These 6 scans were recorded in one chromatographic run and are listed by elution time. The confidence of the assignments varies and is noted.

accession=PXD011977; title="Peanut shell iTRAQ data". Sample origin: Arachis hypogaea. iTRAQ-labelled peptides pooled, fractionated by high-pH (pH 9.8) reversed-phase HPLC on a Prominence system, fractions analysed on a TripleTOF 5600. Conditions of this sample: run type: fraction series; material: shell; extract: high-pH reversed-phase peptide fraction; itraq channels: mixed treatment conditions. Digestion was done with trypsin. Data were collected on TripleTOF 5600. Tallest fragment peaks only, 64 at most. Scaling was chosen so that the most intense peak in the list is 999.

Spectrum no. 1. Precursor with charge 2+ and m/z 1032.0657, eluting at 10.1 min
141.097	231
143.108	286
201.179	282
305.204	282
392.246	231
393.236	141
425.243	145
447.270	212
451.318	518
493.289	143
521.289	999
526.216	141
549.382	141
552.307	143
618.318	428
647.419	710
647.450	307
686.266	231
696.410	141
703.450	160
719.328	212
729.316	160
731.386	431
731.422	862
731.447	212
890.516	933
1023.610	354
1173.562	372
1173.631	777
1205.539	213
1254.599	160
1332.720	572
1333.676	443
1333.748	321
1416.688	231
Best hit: [+304.2054]-SEPIPETN[+0.9840]NEPVK[+304.2054]
How sure: 0.95
Marked peaks:
* 392.246 = b1
* 451.318 = y1
* 493.289 = a2
* 521.289 = b2
* 618.318 = y8++
* 647.450 = y3
* 686.266 = int PETN[+0.9840]NE
* 731.422 = b4
* 890.516 = y5
* 1332.720 = y9
* 1416.688 = b10

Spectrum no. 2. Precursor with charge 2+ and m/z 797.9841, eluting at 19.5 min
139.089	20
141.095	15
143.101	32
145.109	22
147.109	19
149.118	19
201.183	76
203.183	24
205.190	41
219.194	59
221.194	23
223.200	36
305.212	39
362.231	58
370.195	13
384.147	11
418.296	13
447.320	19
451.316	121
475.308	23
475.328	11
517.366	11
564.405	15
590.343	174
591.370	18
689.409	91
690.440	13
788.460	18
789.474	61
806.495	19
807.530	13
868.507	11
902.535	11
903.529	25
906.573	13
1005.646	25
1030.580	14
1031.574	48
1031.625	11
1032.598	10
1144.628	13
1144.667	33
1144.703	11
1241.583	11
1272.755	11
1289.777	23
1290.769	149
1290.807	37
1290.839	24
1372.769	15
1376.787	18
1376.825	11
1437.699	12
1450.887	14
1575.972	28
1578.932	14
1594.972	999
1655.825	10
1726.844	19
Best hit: [+304.2054]-GLN[+0.9840]VVNQ[+0.9840]IK[+304.2054]
How sure: 0.70
Other possibilities: [+304.2054]-GLN[+0.9840]VVN[+0.9840]QIK[+304.2054] [0.25]
Marked peaks, assuming the first:
* 305.212 = whole tag
* 362.231 = b1
* 447.320 = a2
* 451.316 = y1
* 475.328 = b2
* 564.405 = y2
* 590.343 = b3
* 689.409 = b4
* 789.474 = precursor-NH3++
* 902.535 = b6
* 906.573 = y5
* 1005.646 = y6
* 1031.574 = b7
* 1144.667 = b8
* 1594.972 = precursor

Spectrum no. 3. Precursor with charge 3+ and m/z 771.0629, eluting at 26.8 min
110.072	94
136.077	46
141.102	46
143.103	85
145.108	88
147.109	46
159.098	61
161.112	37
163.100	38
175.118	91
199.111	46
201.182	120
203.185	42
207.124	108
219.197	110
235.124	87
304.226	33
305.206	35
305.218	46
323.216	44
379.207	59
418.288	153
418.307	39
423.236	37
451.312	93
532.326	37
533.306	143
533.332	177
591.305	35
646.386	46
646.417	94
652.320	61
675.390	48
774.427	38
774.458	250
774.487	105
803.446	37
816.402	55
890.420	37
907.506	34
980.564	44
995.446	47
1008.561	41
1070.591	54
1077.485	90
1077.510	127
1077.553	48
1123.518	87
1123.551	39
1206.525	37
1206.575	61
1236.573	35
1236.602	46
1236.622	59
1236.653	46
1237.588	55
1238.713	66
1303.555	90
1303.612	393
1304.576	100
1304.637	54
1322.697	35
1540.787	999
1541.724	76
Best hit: [+304.2054]-LN[+0.9840]LQPHPEGGFYTETFR
How sure: 0.98
Marked peaks:
* 110.072 = imm. H
* 136.077 = imm. Y
* 175.118 = y1
* 418.307 = b1
* 423.236 = y3
* 533.332 = b2
* 646.417 = b3
* 774.458 = b4
* 816.402 = y6
* 1008.561 = b6
* 1077.510 = y9
* 1206.525 = y10
* 1303.612 = y11

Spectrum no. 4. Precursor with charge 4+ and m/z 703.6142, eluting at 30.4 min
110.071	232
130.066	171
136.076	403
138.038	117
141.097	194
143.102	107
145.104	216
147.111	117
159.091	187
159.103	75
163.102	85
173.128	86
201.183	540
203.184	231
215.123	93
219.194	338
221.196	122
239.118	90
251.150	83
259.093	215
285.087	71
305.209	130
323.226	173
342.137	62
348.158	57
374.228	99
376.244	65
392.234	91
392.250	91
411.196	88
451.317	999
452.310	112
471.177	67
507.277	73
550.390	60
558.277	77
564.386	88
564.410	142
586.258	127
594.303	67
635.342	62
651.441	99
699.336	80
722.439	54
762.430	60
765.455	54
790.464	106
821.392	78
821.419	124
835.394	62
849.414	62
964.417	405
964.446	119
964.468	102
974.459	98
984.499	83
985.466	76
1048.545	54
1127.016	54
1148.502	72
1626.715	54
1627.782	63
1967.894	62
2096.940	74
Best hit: [+304.2054]-SSN[-17.0265]SWDPSYTHIGIDVNSIK[+304.2054]
How sure: 0.35
Other possibilities: another sequence or form [0.65]
Marked peaks:
* 110.071 = imm. H
* 136.076 = imm. Y
* 159.091 = imm. W
* 348.158 = int PSY
* 392.250 = b1
* 451.317 = y1
* 558.277 = b3-H2O
* 564.410 = y2
* 651.441 = y3
* 821.419 = a5
* 849.414 = b5
* 964.417 = b6
* 974.459 = b15++
* 1148.502 = b8

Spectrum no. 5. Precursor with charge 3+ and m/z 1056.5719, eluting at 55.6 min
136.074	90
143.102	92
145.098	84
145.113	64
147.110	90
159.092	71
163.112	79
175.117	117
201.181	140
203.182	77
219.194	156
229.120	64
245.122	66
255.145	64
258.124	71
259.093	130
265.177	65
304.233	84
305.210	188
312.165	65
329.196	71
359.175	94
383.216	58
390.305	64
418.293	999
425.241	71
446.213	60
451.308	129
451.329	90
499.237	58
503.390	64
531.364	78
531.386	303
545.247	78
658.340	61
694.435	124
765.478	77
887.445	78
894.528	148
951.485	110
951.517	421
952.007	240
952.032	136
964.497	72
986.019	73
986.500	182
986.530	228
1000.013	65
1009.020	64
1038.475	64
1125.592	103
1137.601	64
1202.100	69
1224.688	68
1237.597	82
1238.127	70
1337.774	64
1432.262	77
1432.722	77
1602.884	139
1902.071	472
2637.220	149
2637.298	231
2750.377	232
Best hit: [+304.2054]-LIYAEGAEN[+0.9840]GLEFTIVRPFNWIGPR
How sure: 0.90
Marked peaks:
* 136.074 = imm. Y
* 159.092 = imm. W
* 175.117 = y1
* 255.145 = y2-NH3
* 305.210 = whole tag
* 312.165 = y3-NH3
* 329.196 = y3
* 390.305 = a1
* 418.293 = b1
* 503.390 = a2
* 531.386 = b2
* 545.247 = int PFNW
* 694.435 = b3
* 765.478 = b4
* 894.528 = b5
* 951.517 = y16++
* 986.530 = y8
* 1000.013 = y17-H2O++
* 1009.020 = y17++
* 1125.592 = y9-NH3
* 1137.601 = y20++
* 1202.100 = y21++
* 1337.774 = y11-NH3
* 1602.884 = y13
* 1902.071 = y16
* 2637.298 = y23
* 2750.377 = y24

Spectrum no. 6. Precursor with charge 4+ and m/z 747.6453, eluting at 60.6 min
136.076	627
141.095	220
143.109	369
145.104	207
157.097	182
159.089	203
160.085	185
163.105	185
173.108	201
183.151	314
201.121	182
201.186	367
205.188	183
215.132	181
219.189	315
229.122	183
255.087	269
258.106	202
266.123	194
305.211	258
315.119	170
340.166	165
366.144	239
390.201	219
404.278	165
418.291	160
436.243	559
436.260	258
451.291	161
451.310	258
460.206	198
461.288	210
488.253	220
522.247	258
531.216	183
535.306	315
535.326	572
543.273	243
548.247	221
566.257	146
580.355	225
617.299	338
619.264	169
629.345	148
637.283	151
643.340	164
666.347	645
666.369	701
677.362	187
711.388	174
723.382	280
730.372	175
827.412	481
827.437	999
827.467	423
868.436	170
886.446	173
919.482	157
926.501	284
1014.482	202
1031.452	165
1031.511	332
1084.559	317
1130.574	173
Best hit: [+304.2054]-MVMPGD[-18.0106]NVTAVFELISAVPLEQGQR
How sure: 0.35
Other possibilities: another sequence or form [0.65]
Marked peaks:
* 305.211 = whole tag
* 390.201 = int FEL
* 436.260 = b1
* 488.253 = y4
* 535.326 = b2
* 566.257 = int PGD[-18.0106]NVT
* 617.299 = y5
* 666.369 = b3
* 711.388 = y13-H2O++
* 730.372 = y6
* 827.437 = y7
* 926.501 = y8
* 1014.482 = b7-NH3
* 1031.511 = b7
* 1084.559 = y10
* 1130.574 = b8